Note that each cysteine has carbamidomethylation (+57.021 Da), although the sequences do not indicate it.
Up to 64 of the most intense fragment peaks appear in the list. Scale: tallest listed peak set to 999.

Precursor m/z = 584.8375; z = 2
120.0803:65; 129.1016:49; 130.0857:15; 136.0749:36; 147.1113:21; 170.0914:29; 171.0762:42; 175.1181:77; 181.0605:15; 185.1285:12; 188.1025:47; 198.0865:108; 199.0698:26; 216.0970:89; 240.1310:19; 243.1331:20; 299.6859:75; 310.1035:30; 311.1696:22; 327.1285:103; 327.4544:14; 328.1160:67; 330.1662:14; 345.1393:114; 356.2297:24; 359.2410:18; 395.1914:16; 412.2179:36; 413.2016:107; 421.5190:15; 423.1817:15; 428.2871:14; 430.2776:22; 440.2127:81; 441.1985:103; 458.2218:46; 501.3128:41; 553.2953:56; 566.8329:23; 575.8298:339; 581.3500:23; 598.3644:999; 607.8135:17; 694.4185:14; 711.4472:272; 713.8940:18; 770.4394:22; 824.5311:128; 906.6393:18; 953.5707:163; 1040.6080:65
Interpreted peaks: 175.1181 -> y1; 185.1285 -> int(AI); 188.1025 -> a2; 198.0865 -> b2-H2O; 199.0698 -> b2-NH3; 216.0970 -> b2; 240.1310 -> int(PAA); 243.1331 -> int(EI); 299.6859 -> y6++; 311.1696 -> int(PAAA); 327.1285 -> b3-H2O; 328.1160 -> b3-NH3; 330.1662 -> int(SEI); 345.1393 -> b3; 356.2297 -> y7++; 359.2410 -> y3; 430.2776 -> y4; 440.2127 -> b4-H2O; 441.1985 -> b4-NH3; 458.2218 -> b4; 501.3128 -> y5; 553.2953 -> b5-H2O; 575.8298 -> precursor-H2O++; 598.3644 -> y6; 694.4185 -> y7-NH3; 711.4472 -> y7; 824.5311 -> y8; 953.5707 -> y9; 1040.6080 -> y10
Interpretation: QSEILPAAAIR
Reliability: high
Alternative assignments: none
Modifications: none | Monoisotopic mass: 1167.6612 Da | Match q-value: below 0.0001 | Species: Caenorhabditis elegans | Precursor neutral mass: 1167.660 Da | Residues the ladder does not order: A9-I10

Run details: This sample is of Caenorhabditis elegans origin. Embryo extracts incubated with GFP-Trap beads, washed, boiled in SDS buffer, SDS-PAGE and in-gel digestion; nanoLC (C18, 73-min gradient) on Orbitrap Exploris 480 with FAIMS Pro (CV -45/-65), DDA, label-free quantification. The sample: material: embryos; treatment: heat stress (26 °C); extract: GFP-Trap immunoprecipitation. Cleaved with trypsin. Fragment spectra were generated by HCD and measured on Orbitrap Exploris 480.